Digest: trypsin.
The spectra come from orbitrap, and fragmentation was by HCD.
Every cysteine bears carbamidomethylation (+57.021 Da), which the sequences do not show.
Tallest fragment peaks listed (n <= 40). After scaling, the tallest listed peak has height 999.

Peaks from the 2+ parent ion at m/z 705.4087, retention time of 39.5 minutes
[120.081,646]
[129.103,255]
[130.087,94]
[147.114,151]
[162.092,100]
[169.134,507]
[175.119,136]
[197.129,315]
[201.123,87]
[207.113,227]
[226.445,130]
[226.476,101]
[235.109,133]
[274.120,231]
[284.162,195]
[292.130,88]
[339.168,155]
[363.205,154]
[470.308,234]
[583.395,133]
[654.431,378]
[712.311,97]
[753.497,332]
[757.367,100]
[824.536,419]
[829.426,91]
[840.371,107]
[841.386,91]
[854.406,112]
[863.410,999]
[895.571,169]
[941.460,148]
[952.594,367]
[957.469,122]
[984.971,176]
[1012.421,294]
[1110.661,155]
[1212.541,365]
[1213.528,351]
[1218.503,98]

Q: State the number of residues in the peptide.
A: 15 amino acid residues.

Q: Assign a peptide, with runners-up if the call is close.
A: LGEGTGAAVALPVVR (99%)

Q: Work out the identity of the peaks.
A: y(1) at 175.119, b(4)-H2O at 339.168, y(4) at 470.308, y(5) at 583.395, y(6) at 654.431, y(7) at 753.497, y(8) at 824.536, y(9) at 895.571, y(10) at 952.594, y(12) at 1110.661

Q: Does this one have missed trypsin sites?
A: Count: 0.